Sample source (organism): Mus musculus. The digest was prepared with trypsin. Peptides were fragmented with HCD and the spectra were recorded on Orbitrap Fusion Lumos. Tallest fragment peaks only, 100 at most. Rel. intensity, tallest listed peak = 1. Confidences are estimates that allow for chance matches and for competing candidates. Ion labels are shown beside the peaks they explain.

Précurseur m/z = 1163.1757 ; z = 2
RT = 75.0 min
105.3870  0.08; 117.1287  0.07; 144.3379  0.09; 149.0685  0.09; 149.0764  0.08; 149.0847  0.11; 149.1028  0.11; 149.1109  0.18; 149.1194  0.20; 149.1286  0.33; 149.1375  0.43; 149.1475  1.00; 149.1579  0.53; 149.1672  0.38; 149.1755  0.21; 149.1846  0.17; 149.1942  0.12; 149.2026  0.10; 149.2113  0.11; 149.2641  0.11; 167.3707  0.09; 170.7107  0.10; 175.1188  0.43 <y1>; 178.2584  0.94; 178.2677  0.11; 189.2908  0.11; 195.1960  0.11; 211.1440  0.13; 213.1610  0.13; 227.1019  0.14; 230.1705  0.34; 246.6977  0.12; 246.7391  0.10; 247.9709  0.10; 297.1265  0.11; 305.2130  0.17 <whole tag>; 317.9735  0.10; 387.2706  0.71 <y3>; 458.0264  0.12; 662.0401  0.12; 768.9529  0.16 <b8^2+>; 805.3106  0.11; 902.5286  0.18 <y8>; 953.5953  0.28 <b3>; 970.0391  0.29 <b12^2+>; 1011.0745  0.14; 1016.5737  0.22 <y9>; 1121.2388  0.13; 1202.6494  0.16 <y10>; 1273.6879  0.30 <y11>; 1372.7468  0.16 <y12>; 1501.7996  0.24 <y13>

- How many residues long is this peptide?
  Residues: 15.

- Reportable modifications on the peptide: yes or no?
  Yes, the peptide is modified: a TMTpro tag on the N-terminus and a TMTpro tag on K2.

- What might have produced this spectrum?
  [TMTpro]-SK[TMTpro]EVAWNLTSVDLVR
Est. probability: 99%

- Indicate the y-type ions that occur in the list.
  y1, y3, y8, y9, y10, y11, y12 and y13.

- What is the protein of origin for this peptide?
  Peroxisomal acyl-coenzyme A oxidase 1 (Acox1, Q9R0H0), residues 511 to 525 (shared; other genes: 1).

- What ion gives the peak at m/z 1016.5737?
  The annotation at m/z 1016.5737 is y9, which stands for the last 9 residues (NLTSVDLVR), charge 1+.

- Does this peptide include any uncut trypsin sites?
  Count: 1. Location: after K2.